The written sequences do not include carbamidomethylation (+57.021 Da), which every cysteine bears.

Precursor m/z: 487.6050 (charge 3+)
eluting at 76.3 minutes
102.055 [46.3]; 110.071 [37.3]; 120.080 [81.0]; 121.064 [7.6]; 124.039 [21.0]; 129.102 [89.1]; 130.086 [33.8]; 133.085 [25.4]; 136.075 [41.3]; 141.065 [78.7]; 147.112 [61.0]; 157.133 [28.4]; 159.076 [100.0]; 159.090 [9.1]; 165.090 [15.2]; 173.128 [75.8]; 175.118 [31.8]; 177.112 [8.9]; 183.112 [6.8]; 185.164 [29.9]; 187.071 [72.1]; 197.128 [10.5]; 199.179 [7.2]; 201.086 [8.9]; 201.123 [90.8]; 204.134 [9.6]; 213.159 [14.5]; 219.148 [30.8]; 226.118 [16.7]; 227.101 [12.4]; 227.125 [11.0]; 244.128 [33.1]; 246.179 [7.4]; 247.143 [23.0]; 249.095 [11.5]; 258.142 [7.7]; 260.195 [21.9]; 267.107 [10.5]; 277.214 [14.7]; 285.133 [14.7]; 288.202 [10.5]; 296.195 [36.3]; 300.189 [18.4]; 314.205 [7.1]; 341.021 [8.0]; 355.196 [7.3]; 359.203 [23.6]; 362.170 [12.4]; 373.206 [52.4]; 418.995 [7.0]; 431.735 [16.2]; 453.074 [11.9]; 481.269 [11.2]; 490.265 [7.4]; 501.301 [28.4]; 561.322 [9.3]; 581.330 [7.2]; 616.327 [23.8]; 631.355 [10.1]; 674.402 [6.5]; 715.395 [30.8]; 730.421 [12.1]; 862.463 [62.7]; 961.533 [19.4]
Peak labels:
- 147.112: y1 +K
- 373.206: y3 +PE
- 501.301: y4 +K
- 616.327: y5 +D
- 715.395: y6 +V
- 862.463: y7 +F
- 431.735: y7^2+
- 961.533: y8 +V
- 481.269: y8^2+
- 581.330: y10^2+ +SL
- 187.071: b2 +GE
- 129.102: y1-H2O
- 130.086: y1-NH3
- 258.142: y2-H2O
- 355.196: y3-H2O
- 159.076: a2
- 296.195: LSL-H2O internal
- 300.189: SLV internal
- 314.205: LSL internal
- 362.170: FVD internal
- 490.265: FVDK internal
- 102.055: immonium E
- 120.080: immonium F
Proposed sequence: GELSLVFVDKPEK [confident]
Chemical formula: C67H109N15O21
Monoisotopic mass: 1459.7922 Da
Matched intensity: 49%
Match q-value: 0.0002
Taxon: Sus scrofa
Precursor neutral mass: 1459.793 Da
Residues whose order the peaks leave open: G1-E2, S4-L5, P11-E12

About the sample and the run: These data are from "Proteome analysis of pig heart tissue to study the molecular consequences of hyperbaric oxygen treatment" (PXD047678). Species of origin: Sus scrofa domesticus. Recorded for this sample: material: heart tissue (left ventricle); treatment: control (normobaric ventilation); extract: Triton X-100 insoluble pellet (myofilaments). The protease used was trypsin. Measured on Q Exactive (HCD).